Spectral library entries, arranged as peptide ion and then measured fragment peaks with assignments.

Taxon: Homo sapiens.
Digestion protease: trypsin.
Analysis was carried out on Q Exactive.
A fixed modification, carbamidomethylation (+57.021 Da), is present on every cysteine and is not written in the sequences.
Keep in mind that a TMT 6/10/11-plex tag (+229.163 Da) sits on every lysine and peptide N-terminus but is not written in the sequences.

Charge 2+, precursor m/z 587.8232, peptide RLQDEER
175.119 (rel. 10000) <y1>
230.170 (rel. 7292) <tag ion>
304.161 (rel. 6198) <y2>
742.438 (rel. 6026) <b4>
579.309 (rel. 5714) <precursor-NH3^2>
725.411 (rel. 4869) <b4-NH3>
433.203 (rel. 4290) <y3>
344.249 (rel. 3024)
371.723 (rel. 2607) <b4^2>
789.371 (rel. 2081) <y6>
116.070 (rel. 2064)
112.087 (rel. 1834) <imm(R-NH3)>
158.092 (rel. 1833) <y1-NH3>
1018.524 (rel. 1720)
557.805 (rel. 1685)
854.457 (rel. 1581) <b5-NH3>
369.245 (rel. 1531)
376.275 (rel. 1530)
972.530 (rel. 1528)
871.483 (rel. 1426) <b5>
173.149 (rel. 1425)
670.456 (rel. 1398)
115.086 (rel. 1360)
386.271 (rel. 1304) <b1>
367.229 (rel. 1297)
1002.490 (rel. 1272)
482.329 (rel. 1234) <b2-NH3>
110.071 (rel. 1230)
1001.495 (rel. 1220)
287.135 (rel. 1212) <y2-NH3>
345.196 (rel. 1211)
773.362 (rel. 1205)
610.389 (rel. 1196) <b3-NH3>
335.731 (rel. 1108)
843.487 (rel. 1083) <a5>
509.770 (rel. 1045)
438.266 (rel. 994)
248.180 (rel. 977)
959.489 (rel. 911)
269.124 (rel. 909)
745.366 (rel. 900)
627.415 (rel. 896) <b3>
1020.520 (rel. 851)
247.129 (rel. 819)
486.768 (rel. 810)
175.156 (rel. 809)
286.150 (rel. 809) <y2-H2O>
113.071 (rel. 788)
499.355 (rel. 777) <b2>
184.097 (rel. 770)
826.463 (rel. 749)
570.796 (rel. 746)
186.153 (rel. 687)
188.159 (rel. 680)
273.212 (rel. 659)
272.134 (rel. 641)
714.417 (rel. 588)
402.245 (rel. 586)
156.122 (rel. 576)
538.338 (rel. 571)
422.249 (rel. 563)
183.112 (rel. 563)
644.440 (rel. 550)
184.060 (rel. 537)
Posterior probability: 0.99

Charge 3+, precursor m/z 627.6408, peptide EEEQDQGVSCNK
230.170 (rel. 10000) <tag ion>
242.113 (rel. 9522)
737.380 (rel. 5114) <y4>
617.297 (rel. 4504) <b3>
175.119 (rel. 4343)
860.381 (rel. 4167) <b5>
341.181 (rel. 3982)
488.255 (rel. 3920) <b2>
490.318 (rel. 3847) <y2>
376.275 (rel. 3346) <y1>
745.355 (rel. 2674) <b4>
359.212 (rel. 2205) <b1>
650.348 (rel. 2174) <y3>
1045.460 (rel. 1863) <b7>
271.176 (rel. 1824)
114.055 (rel. 1568)
634.324 (rel. 1388)
589.302 (rel. 1290) <a3>
158.092 (rel. 1287)
110.071 (rel. 1210)
244.092 (rel. 1109) <QD internal>
460.259 (rel. 1034) <a2>
988.440 (rel. 987) <b6>
188.159 (rel. 985)
717.359 (rel. 921) <a4>
331.218 (rel. 918) <a1>
156.077 (rel. 852)
176.159 (rel. 826)
473.293 (rel. 826) <y2-NH3>
313.186 (rel. 781)
370.244 (rel. 750)
227.066 (rel. 635)
133.060 (rel. 632)
396.241 (rel. 602)
579.326 (rel. 601)
214.118 (rel. 569)
727.344 (rel. 562) <b4-H2O>
133.043 (rel. 550) <imm(C(cam))>
372.165 (rel. 550)
288.203 (rel. 536)
616.313 (rel. 532)
248.070 (rel. 515) <SC internal>
394.236 (rel. 507)
843.362 (rel. 504) <b5-NH3>
226.082 (rel. 496)
842.376 (rel. 489) <b5-H2O>
893.469 (rel. 487) <y6>
330.270 (rel. 482)
213.159 (rel. 479)
788.396 (rel. 468)
523.233 (rel. 445)
960.442 (rel. 423) <a6>
877.407 (rel. 419)
296.160 (rel. 418)
235.119 (rel. 417)
719.371 (rel. 413) <y4-H2O>
720.356 (rel. 395) <y4-NH3>
762.379 (rel. 380)
112.087 (rel. 380)
324.154 (rel. 375)
495.309 (rel. 367)
181.060 (rel. 359)
599.289 (rel. 358) <b3-H2O>
156.113 (rel. 347)
Posterior probability: 0.99

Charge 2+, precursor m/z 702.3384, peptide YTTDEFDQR
230.170 (rel. 10000) <tag ion>
303.177 (rel. 6594) <y2>
175.119 (rel. 4667) <y1>
334.663 (rel. 3485)
110.071 (rel. 3374)
288.202 (rel. 2919)
376.275 (rel. 2376)
120.081 (rel. 2073) <imm(F)>
710.355 (rel. 1967) <b4>
668.319 (rel. 1728)
603.282 (rel. 1617)
839.397 (rel. 1395) <b5>
158.092 (rel. 1305) <y1-NH3>
286.150 (rel. 1239) <y2-NH3>
393.232 (rel. 1142) <b1>
186.153 (rel. 1138)
365.238 (rel. 1021) <a1>
394.200 (rel. 973)
473.328 (rel. 942)
173.149 (rel. 931)
408.198 (rel. 898)
116.070 (rel. 873)
115.086 (rel. 870)
269.124 (rel. 819)
277.150 (rel. 801)
112.087 (rel. 765) <imm(R-NH3)>
694.314 (rel. 760) <y5>
210.025 (rel. 709)
416.233 (rel. 685)
272.171 (rel. 659)
1101.491 (rel. 647) <b7>
325.114 (rel. 644)
667.416 (rel. 635)
359.212 (rel. 629)
505.319 (rel. 627)
201.123 (rel. 612)
488.255 (rel. 590)
136.075 (rel. 571) <imm(Y)>
157.108 (rel. 570) <y1-H2O>
245.076 (rel. 556)
178.053 (rel. 526)
227.102 (rel. 510)
685.429 (rel. 501)
268.140 (rel. 493)
331.218 (rel. 488)
183.112 (rel. 482)
307.103 (rel. 479)
595.329 (rel. 478) <b3>
494.281 (rel. 470) <b2>
271.176 (rel. 467)
815.389 (rel. 457)
582.363 (rel. 433)
327.206 (rel. 432)
285.167 (rel. 423) <y2-H2O>
263.152 (rel. 420)
604.387 (rel. 415)
175.156 (rel. 400)
699.425 (rel. 398)
457.149 (rel. 392)
217.082 (rel. 390)
198.075 (rel. 387)
248.181 (rel. 380)
531.298 (rel. 379)
154.061 (rel. 377)
Posterior probability: 0.99